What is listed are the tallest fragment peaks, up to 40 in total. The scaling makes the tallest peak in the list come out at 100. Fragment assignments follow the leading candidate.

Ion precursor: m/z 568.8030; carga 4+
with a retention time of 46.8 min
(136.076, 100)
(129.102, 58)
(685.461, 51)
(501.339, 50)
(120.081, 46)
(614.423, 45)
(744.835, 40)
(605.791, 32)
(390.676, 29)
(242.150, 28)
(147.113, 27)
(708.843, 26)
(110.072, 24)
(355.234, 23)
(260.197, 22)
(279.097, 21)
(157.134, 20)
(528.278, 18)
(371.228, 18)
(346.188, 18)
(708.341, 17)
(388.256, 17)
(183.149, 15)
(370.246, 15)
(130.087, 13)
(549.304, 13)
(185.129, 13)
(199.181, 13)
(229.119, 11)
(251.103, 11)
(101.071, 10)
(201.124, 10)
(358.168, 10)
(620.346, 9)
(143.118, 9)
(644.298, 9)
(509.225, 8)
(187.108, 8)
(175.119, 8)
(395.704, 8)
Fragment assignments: 147.11 y1 +K; 260.20 y2 +L; 388.26 y3 +Q; 501.34 y4 +I; 614.42 y5 +L; 685.46 y6 +A; 528.28 b5; 605.79 b10^2+; 744.84 b12^2+ +YD; 129.10 y1-H2O; 130.09 y1-NH3; 370.25 y3-H2O; 371.23 y3-NH3; 157.13 internal AL-CO; 185.13 internal AL; 242.15 internal IQ; 251.10 internal YD-CO; 279.10 internal YD; 355.23 internal LIQ; 101.07 imm. Q; 120.08 imm. F; 136.08 imm. Y
Best candidate: KNDGIKEFYDYDVALIQLK
How sure: high, 99%
Modified residues: none
Molecular formula: C105H162N24O32
Theoretical neutral mass: 2271.1787 Da
Intensity explained: 74%
Taxon: Salmo salar

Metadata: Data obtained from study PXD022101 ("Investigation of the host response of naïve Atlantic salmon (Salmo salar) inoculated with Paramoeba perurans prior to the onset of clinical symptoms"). The sample was prepared from Salmo salar. Sample conditions: material: blood serum. The enzyme used for digestion was trypsin. Note that the data were acquired on Q Exactive with HCD fragmentation.